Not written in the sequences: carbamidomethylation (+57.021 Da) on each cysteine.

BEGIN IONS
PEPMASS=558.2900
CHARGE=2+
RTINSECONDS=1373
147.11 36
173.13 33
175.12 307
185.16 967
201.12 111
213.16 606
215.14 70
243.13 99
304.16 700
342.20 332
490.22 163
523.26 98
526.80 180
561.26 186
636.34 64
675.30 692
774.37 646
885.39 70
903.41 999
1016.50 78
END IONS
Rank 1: VLEVNAADER
Reliability: 99%
Alternative assignments: n/a
Modifications: none | Elemental formula: C46H78N14O18 | Share of listed intensity explained: 91% | Bond coverage: 8 of 9 | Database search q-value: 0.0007 | Neutral mass: 1114.565 Da
Ion assignments: 175.12 (y1), 304.16 (y2), 490.22 (y4), 561.26 (y5), 675.30 (y6), 774.37 (y7), 903.41 (y8), 1016.50 (y9), 213.16 (b2), 342.20 (b3), 185.16 (a2), 215.14 (LE-CO internal), 243.13 (LE internal)

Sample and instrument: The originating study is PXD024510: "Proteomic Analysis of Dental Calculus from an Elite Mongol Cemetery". Sample details: organism: Homo sapiens; material: dental calculus (archaeological); extract: SP3 protein extraction, trypsin digest. The digest was prepared with trypsin. Spectra were acquired on Q Exactive.